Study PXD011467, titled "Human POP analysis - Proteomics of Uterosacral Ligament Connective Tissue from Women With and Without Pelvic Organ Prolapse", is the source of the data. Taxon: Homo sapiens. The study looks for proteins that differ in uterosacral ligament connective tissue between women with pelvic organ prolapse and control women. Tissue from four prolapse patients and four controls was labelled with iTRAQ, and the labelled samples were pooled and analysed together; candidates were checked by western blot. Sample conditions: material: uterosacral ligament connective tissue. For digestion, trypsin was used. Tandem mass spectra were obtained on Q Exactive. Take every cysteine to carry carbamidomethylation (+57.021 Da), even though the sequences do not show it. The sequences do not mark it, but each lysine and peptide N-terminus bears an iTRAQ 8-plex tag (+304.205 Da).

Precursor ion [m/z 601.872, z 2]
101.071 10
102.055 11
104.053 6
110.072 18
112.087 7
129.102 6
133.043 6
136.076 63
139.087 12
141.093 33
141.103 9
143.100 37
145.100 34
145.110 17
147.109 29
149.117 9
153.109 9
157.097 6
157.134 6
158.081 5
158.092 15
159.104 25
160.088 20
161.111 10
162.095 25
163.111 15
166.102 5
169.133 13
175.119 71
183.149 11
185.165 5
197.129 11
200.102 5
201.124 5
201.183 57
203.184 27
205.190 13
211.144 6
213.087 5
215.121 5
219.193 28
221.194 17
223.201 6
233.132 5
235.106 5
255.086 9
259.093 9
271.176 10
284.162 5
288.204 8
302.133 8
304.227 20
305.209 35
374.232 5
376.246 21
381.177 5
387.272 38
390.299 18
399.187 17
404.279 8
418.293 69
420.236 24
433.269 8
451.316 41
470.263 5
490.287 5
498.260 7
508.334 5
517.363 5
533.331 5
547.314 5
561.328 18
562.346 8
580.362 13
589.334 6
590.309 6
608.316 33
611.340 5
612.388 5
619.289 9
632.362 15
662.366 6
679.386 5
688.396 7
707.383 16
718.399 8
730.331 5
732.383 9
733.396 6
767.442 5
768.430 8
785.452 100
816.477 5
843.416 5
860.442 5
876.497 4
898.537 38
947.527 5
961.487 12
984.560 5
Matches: {"LPVSDVLR": "near certain"}
Chemical formula: C47[13C]7H95N14[15N]O15 | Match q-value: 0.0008 | Protein: Lysophosphatidylcholine acyltransferase 2 (LPCAT2, Q7L5N7) | Protein's organism: Homo sapiens
Peak assignments:
- 112.087: immonium R-NH3
- 158.092: y1-NH3
- 175.119: y1
- 271.176: y2-NH3
- 284.162: int PVS
- 288.204: y2
- 302.133: int VSD
- 387.272: y3
- 390.299: a1
- 399.187: int PVSD
- 418.293: b1
- 498.260: int PVSDV
- 589.334: y5
- 611.340: int PVSDVL
- 688.396: y6
- 767.442: y7-H2O
- 768.430: y7-NH3
- 785.452: y7
- 816.477: b5